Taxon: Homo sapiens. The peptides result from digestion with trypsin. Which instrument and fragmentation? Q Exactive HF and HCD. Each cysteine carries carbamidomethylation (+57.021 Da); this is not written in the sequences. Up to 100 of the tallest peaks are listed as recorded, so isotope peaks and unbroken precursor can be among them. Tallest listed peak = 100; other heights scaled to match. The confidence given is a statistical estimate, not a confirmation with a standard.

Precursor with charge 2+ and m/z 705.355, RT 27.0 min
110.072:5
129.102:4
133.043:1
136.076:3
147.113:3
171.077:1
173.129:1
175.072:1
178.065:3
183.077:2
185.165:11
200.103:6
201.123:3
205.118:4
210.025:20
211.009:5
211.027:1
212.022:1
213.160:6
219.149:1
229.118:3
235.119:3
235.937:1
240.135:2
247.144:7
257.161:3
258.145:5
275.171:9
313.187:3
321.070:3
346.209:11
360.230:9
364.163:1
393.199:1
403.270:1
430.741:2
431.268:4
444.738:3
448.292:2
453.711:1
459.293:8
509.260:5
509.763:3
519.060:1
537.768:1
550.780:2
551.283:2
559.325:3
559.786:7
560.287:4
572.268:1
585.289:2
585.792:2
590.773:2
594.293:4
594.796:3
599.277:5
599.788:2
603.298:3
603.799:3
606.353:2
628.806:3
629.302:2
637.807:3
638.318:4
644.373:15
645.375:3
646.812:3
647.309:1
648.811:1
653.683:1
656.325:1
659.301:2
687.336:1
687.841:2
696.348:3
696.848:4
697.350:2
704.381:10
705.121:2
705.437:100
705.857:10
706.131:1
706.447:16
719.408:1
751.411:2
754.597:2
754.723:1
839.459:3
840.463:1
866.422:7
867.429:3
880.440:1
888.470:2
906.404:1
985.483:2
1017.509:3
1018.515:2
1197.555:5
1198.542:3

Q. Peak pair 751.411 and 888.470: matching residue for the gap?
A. They sit 137.059 apart, and that matches histidine (H) (residue mass 137.059).

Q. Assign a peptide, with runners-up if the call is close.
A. LVSNHSLHETSSV
Reliability: near certain
Lower-ranked matches: none

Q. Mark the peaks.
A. 110.072 imm(H), 185.165 a2, 205.118 y2, 213.160 b2, 393.199 y4, 444.738 b8++, 509.260 b9++, 509.763 b9++ 13C, 550.780 b10-H2O++, 551.283 b10-H2O++ 13C, 559.786 b10++, 560.287 b10++ 13C, 590.773 y11-NH3++, 594.293 b11-H2O++, 594.796 b11-H2O++ 13C, 599.277 y11++, 603.298 b11++, 603.799 b11++ 13C, 637.807 b12-H2O++, 638.318 b6, 646.812 b12++, 647.309 b12++ 13C, 648.811 y12++, 659.301 y6, 696.348 prec-H2O++, 696.848 prec-NH3++, 697.350 prec-NH3++ 13C, 751.411 b7, 888.470 b8, 1017.509 b9, 1018.515 b9 13C, 1197.555 y11

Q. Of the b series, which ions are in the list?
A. b2, b6, b7, b8, b9, b10, b11 and b12.

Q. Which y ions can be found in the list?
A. y2, y4, y6, y11 and y12.

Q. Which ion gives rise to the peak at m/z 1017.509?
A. That's b9 at m/z 1017.509, in other words the first 9 residues (LVSNHSLHE), charge 1+.

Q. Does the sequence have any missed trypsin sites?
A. No, none.